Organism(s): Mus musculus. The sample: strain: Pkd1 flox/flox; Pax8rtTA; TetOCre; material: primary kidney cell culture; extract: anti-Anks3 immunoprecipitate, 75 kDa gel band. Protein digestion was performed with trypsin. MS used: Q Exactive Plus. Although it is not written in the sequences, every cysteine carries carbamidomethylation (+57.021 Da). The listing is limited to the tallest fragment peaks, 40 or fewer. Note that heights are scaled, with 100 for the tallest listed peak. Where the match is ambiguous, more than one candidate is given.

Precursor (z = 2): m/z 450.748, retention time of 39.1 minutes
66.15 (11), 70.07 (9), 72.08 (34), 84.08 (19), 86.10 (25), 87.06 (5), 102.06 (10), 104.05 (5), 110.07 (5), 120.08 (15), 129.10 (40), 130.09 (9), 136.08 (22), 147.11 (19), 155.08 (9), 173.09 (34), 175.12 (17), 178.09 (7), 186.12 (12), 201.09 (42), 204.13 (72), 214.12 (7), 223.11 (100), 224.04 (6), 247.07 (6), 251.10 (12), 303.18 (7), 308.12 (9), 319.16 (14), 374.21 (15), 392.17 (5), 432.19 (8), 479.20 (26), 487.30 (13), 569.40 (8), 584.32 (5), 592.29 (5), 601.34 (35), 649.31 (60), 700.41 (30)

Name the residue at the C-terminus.
It is arginine (R).

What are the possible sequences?
AEVNLAQR
Reliability: confident
Close rivals: n/a

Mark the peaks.
ion	m/z
imm. V	72.08
imm. L/I	86.10
imm. N	87.06
imm. E	102.06
a2+	173.09
y1+	175.12
b2+	201.09
y2+	303.18
y3+	374.21
y4+	487.30
y5-NH3+	584.32
y5+	601.34
y6+	700.41
Looks chimeric with: SYGLSCGR/2 at m/z 450.20, with b2+ 251.10, b3+ 308.12, y3+ 392.17, y4+ 479.20, y5+ 592.29, y6+ 649.31